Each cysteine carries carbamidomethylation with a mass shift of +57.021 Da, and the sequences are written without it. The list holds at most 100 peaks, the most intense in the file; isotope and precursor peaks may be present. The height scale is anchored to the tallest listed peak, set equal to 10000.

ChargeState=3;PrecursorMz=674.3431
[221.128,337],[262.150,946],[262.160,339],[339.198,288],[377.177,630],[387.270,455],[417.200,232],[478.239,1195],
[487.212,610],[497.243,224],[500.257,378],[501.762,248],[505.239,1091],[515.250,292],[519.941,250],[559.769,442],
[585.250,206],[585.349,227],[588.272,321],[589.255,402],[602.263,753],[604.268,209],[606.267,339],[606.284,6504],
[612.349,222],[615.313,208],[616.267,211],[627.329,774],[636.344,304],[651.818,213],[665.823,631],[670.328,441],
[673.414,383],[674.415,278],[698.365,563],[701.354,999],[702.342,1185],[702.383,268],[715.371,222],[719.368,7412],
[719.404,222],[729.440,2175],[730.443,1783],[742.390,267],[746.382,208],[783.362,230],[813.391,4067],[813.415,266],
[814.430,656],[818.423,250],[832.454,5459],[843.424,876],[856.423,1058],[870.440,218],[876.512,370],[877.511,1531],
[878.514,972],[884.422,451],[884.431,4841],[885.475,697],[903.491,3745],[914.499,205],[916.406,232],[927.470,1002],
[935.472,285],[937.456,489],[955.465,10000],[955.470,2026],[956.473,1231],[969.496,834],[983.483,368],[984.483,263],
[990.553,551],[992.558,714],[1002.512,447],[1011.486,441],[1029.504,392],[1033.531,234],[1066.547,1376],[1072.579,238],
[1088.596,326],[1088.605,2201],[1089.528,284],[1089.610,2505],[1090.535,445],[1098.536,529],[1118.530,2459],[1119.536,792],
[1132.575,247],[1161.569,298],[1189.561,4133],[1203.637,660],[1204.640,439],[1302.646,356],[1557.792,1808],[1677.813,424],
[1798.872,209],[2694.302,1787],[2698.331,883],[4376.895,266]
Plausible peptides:
1. RPEIMADAAYAILTQDSR | very strong
Modifications: none
Elemental formula: C86H141N25O29S
Precursor mass error: +1.3 ppm
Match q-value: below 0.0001
Residues the ladder does not order: R1-M5, S17-R18
Identified fragments: 262.15 -> y2 | 377.18 -> y3 | 478.24 -> b9++ | 505.24 -> y4 | 559.77 -> b10++ | 588.27 -> y5-H2O | 589.26 -> y5-NH3 | 606.28 -> y5 | 627.33 -> b5 | 698.37 -> b6 | 701.35 -> y6-H2O | 702.34 -> y6-NH3 | 719.37 -> y6 | 813.39 -> b7 | 832.45 -> y7 | 884.43 -> b8 | 885.48 -> y8-H2O | 903.49 -> y8 | 927.47 -> a9 | 937.46 -> b9-H2O | 955.47 -> b9 | 956.47 -> b9 isotope | 1066.55 -> y9 | 1090.54 -> a10 | 1118.53 -> b10 | 1119.54 -> b10 isotope | 1161.57 -> a11 | 1189.56 -> b11 | 1302.65 -> b12

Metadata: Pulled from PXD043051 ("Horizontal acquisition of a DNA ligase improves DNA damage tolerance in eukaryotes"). The analysed material came from Adineta vaga. Conditions of this sample: material: whole animal soluble protein extract. The protease here was trypsin. The peptides were measured on timsTOF Pro.